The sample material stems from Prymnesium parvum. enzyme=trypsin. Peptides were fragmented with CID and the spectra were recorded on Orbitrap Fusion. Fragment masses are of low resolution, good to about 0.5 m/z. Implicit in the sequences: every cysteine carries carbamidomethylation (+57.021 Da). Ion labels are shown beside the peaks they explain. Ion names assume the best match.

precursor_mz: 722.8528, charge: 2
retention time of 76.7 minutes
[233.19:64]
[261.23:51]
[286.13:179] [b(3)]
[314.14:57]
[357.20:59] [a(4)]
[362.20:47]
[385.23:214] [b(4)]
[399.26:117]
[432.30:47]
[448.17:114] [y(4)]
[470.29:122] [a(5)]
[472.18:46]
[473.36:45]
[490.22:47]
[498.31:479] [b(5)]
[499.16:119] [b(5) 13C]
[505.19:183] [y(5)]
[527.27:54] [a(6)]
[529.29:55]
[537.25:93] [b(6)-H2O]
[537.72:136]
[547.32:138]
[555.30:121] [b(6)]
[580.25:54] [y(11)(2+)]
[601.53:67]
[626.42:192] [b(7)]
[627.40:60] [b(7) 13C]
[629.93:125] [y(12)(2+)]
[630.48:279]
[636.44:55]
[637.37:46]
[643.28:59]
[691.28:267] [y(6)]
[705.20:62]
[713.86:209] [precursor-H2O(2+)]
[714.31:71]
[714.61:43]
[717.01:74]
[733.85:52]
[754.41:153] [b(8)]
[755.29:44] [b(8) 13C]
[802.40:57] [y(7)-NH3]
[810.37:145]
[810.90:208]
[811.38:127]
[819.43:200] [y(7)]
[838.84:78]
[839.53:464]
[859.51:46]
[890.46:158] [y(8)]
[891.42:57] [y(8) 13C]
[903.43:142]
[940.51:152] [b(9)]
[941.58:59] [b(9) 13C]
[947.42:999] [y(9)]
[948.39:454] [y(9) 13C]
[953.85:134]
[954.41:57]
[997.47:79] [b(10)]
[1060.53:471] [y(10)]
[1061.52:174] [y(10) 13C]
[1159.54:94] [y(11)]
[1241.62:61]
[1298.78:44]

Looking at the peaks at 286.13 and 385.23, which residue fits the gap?
Gap 99.10: valine (V), residue mass 99.07.

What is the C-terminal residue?
Lysine, K.

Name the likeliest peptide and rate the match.
ADVVLGAQWGDEGK, 99%